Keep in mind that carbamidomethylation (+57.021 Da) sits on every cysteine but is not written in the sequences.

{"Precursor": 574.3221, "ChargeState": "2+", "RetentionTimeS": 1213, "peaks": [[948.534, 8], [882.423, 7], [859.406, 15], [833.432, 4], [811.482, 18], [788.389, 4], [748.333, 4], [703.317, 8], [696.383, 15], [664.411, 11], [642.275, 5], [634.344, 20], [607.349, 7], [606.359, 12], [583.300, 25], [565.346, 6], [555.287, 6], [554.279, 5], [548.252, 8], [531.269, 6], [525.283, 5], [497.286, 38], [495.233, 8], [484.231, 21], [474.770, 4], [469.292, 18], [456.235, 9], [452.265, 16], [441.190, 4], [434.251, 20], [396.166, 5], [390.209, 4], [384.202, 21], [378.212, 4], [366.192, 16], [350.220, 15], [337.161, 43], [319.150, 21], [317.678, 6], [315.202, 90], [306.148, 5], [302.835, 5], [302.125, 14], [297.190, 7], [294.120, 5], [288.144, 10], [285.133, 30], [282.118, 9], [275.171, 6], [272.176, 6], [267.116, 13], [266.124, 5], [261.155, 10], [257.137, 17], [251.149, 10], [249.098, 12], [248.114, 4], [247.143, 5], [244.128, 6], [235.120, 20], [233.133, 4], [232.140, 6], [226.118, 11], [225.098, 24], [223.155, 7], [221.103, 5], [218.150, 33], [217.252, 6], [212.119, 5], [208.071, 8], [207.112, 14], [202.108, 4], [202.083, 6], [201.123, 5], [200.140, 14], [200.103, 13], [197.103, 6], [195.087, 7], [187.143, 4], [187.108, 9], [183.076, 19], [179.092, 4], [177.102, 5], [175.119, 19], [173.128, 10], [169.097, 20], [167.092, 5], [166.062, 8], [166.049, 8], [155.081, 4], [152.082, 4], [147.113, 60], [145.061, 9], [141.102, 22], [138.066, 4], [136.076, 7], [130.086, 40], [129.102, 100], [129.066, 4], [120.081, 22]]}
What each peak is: 120.081 is immonium F | 129.102 is y1-18 | 130.086 is y1-17 | 147.113 is y1 | 183.076 is b2-17 | 200.103 is b2 | 200.140 is y2-18 | 201.123 is y2-17 | 218.150 is y2 | 297.190 is y3-18 | 315.202 is y3 | 319.150 is b3-18 | 337.161 is b3 | 350.220 is internal VIH | 384.202 is internal HFV | 434.251 is y4-18 | 452.265 is y4 | 456.235 is a4 | 474.770 is y8^2 | 484.231 is b4 | 497.286 is internal HFVI | 565.346 is y5 | 583.300 is b5 | 664.411 is y6 | 696.383 is b6 | 811.482 is y7 | 833.432 is b7 | 948.534 is y8
Putative IDs:
* AQHFVIHPAK, probability 0.99
Formula: C54H82N16O12; Monoisotopic mass: 1146.6298 Da; Precursor mass error: -0.1 ppm; Backbone bonds with an ion: 8 of 9; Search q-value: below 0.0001; Source protein: Dipeptidase (PMI0803, B4ET72); Protein's organism: Proteus mirabilis

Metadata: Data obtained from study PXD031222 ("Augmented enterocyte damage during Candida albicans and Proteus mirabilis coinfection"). The study's record names Candida albicans and Proteus mirabilis HI4320. Experimental condition: strain: HI4320; medium: KBM cell culture medium; treatment: none (unconditioned medium); time: 5 h. Digested with trypsin. Mass spectrometer used: Q Exactive HF.